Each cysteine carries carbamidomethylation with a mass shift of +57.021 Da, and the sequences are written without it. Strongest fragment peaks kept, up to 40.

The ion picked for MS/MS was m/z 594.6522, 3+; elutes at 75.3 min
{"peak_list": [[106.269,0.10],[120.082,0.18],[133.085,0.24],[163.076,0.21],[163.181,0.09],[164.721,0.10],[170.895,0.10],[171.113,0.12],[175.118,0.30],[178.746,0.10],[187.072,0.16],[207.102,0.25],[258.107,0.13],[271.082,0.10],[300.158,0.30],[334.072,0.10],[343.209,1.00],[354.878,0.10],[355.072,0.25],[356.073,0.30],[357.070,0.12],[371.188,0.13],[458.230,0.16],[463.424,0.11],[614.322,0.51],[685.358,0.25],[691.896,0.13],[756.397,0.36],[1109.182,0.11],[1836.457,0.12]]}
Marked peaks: 171.113 is int. VA, 175.118 is y1, 187.072 is b2, 258.107 is int. ADA, 300.158 is b3, 343.209 is y3, 458.230 is y4, 614.322 is y6, 685.358 is y7, 756.397 is y8
Match: ADLLASVADAVAAGVDPAR (probable)
Molecular formula: C76H128N22O27
Cleavages seen: 8 of 18
Species: Mycobacterium tuberculosis

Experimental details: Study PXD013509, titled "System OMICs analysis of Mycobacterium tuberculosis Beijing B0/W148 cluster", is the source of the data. Sample origin: Mycobacterium tuberculosis. The sample: material: cells; medium: Middlebrook 7H9 with OADC; extract: whole-cell lysate, in-gel trypsin digest. The peptides come from proteins digested with trypsin. The data come from Q Exactive.